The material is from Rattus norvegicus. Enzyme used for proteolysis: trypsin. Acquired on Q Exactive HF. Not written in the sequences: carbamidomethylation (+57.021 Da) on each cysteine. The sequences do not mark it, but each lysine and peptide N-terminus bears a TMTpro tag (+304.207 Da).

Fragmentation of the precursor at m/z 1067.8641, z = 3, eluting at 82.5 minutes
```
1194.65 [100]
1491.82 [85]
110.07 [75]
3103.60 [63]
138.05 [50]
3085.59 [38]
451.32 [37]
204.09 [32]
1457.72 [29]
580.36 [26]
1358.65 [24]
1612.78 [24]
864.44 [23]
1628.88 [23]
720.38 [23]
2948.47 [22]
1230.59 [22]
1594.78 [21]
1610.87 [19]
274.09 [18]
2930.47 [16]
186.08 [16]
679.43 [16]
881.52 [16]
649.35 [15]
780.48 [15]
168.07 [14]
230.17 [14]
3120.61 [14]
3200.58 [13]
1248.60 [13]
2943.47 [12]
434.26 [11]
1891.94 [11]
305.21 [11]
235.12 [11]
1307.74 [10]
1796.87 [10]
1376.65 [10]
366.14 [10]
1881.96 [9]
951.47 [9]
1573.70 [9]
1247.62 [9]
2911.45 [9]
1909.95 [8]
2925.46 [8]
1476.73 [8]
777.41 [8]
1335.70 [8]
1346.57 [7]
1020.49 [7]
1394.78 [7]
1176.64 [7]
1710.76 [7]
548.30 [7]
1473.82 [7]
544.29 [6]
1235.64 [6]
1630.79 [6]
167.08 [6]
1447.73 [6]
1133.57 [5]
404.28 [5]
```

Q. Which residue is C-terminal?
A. It is lysine (K).

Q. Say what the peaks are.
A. 1194.65 = y8, 1491.82 = y11, 110.07 = imm(H), 451.32 = y1, 580.36 = y2, 1612.78 = b13-H3PO4, 864.44 = b6, 1628.88 = y12, 720.38 = b4, 1610.87 = y12-H2O, 679.43 = y3, 881.52 = y5, 649.35 = b3, 780.48 = y4, 1248.60 = b10-H3PO4, 434.26 = b1, 305.21 = whole tag, 235.12 = HP internal, 1307.74 = y9, 1796.87 = b15-H3PO4, 1376.65 = b11-H3PO4, 951.47 = b7, 1573.70 = b12, 1909.95 = b16-H3PO4, 777.41 = b5, 1346.57 = b10, 1020.49 = b8-H3PO4, 1394.78 = y10, 1176.64 = y8-H2O, 1710.76 = b13, 548.30 = b2, 1133.57 = b9-H3PO4

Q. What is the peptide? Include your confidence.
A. ENTAGSSS[Phospho]LDQVHPSLPSETTVEK
How sure: 95%

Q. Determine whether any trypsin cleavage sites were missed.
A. Zero missed sites.

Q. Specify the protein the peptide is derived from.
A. E3 ubiquitin-protein ligase Praja-2 (Pja2, Q63364), residues 74 to 97.